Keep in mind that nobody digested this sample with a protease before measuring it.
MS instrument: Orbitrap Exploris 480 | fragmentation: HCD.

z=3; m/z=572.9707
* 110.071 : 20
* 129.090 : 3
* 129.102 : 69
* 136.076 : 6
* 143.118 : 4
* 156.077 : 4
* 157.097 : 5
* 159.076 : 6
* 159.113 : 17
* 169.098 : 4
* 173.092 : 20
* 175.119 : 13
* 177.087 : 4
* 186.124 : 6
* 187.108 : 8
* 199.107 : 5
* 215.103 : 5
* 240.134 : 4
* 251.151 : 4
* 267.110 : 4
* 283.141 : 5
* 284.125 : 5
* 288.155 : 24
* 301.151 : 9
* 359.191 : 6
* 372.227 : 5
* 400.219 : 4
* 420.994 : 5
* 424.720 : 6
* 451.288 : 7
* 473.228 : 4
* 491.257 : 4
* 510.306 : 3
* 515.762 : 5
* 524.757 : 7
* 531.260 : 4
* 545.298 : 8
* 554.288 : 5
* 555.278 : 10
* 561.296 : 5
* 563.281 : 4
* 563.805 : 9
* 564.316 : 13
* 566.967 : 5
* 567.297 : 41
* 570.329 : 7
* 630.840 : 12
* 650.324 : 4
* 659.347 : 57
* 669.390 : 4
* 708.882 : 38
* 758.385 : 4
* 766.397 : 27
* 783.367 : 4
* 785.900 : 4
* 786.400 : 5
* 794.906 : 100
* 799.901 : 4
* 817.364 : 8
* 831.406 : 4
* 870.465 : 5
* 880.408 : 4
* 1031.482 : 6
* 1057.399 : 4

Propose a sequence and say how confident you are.
KGDVGLVAENSRSTQR
Certainty: 0.99

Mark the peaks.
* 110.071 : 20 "none"
* 129.090 : 3 "none"
* 129.102 : 69 "internal VG-CO"
* 136.076 : 6 "none"
* 143.118 : 4 "none"
* 156.077 : 4 "none"
* 157.097 : 5 "internal VG"
* 159.076 : 6 "none"
* 159.113 : 17 "none"
* 169.098 : 4 "b2-NH3"
* 173.092 : 20 "none"
* 175.119 : 13 "y1"
* 177.087 : 4 "none"
* 186.124 : 6 "b2"
* 187.108 : 8 "internal DV-CO"
* 199.107 : 5 "none"
* 215.103 : 5 "internal DV"
* 240.134 : 4 "none"
* 251.151 : 4 "none"
* 267.110 : 4 "none"
* 283.141 : 5 "b3-H2O"
* 284.125 : 5 "b3-NH3"
* 288.155 : 24 "none"
* 301.151 : 9 "b3"
* 359.191 : 6 "none"
* 372.227 : 5 "a4"
* 400.219 : 4 "b4"
* 420.994 : 5 "none"
* 424.720 : 6 "y7++"
* 451.288 : 7 "none"
* 473.228 : 4 "none"
* 491.257 : 4 "y4"
* 510.306 : 3 "none"
* 515.762 : 5 "none"
* 524.757 : 7 "y9++"
* 531.260 : 4 "none"
* 545.298 : 8 "none"
* 554.288 : 5 "none"
* 555.278 : 10 "none"
* 561.296 : 5 "none"
* 563.281 : 4 "none"
* 563.805 : 9 "none"
* 564.316 : 13 "none"
* 566.967 : 5 "precursor-H2O+++"
* 567.297 : 41 "precursor-NH3+++"
* 570.329 : 7 "b6"
* 630.840 : 12 "y11++"
* 650.324 : 4 "none"
* 659.347 : 57 "y12++"
* 669.390 : 4 "b7"
* 708.882 : 38 "y13++"
* 758.385 : 4 "none"
* 766.397 : 27 "y14++"
* 783.367 : 4 "none"
* 785.900 : 4 "y15-H2O++"
* 786.400 : 5 "y15-NH3++"
* 794.906 : 100 "y15++"
* 799.901 : 4 "none"
* 817.364 : 8 "none"
* 831.406 : 4 "y7-NH3"
* 870.465 : 5 "none"
* 880.408 : 4 "none"
* 1031.482 : 6 "y9-NH3"
* 1057.399 : 4 "none"

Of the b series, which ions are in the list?
b2, b3, b4, b6 and b7.